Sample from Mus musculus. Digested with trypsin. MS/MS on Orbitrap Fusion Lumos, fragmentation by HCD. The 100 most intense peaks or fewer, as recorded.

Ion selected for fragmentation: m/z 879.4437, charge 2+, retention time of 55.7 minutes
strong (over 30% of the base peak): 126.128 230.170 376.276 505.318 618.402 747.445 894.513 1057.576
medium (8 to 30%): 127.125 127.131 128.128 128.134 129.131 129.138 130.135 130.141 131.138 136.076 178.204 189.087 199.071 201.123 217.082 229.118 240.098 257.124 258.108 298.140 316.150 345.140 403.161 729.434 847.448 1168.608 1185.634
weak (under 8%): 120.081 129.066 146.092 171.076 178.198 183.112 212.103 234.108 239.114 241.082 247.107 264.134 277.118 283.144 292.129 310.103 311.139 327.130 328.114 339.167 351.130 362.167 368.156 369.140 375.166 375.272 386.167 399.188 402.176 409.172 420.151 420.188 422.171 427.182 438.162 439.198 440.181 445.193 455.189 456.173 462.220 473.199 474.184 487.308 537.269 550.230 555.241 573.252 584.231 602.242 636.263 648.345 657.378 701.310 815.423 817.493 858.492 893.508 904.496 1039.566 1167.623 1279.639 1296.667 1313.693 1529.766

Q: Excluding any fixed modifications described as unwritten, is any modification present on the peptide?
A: Yes, list a TMT 6/10/11-plex tag on K12.

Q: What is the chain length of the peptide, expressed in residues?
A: It contains 12 residues.

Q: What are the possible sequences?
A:
#1 VESEQQYFEIEK[TMT6plex]	near certain

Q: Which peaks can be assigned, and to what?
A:
y5: 894.513
y6: 1057.576
y2: 505.318
y1: 376.276
y3: 618.402
y4: 747.445
intact tag: 230.170
reporter ion: 126.128
b2: 229.118
EQ-18 internal: 240.098
reporter ion: 130.135
y7: 1185.634
reporter ion: 128.128
ES internal: 217.082
SEQ internal: 345.140
reporter ion: 127.131
y7-17: 1168.608
a2: 201.123
reporter ion: 129.131
reporter ion: 131.138
reporter ion: 129.138
y4-18: 729.434
QQ internal: 257.124
reporter ion: 127.125
reporter ion: 128.134
b3-18: 298.140
imm Y: 136.076
b3: 316.150
reporter ion: 130.141
EQ internal: 258.108
ES-18 internal: 199.071
ES-28 internal: 189.087
y2-18: 487.308
FE internal: 277.118
imm F: 120.081
y8-17: 1296.667
EQQ-18 internal: 368.156
SEQQ internal: 473.199
y8: 1313.693
SEQ-18 internal: 327.130
b4-18: 427.182
YFE internal: 440.181
QY internal: 292.129
y6-18: 1039.566
YF internal: 311.139
y7-18: 1167.623
YF-28 internal: 283.144
YFE-18 internal: 422.171
EQQ internal: 386.167
b4: 445.193
b5: 573.252
y8-18^2: 648.345
QYF internal: 439.198
ESEQ internal: 474.184
b5-18: 555.241
QQY internal: 420.188
b6: 701.310
QY-28 internal: 264.134
y10: 1529.766

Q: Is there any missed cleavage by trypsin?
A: None present.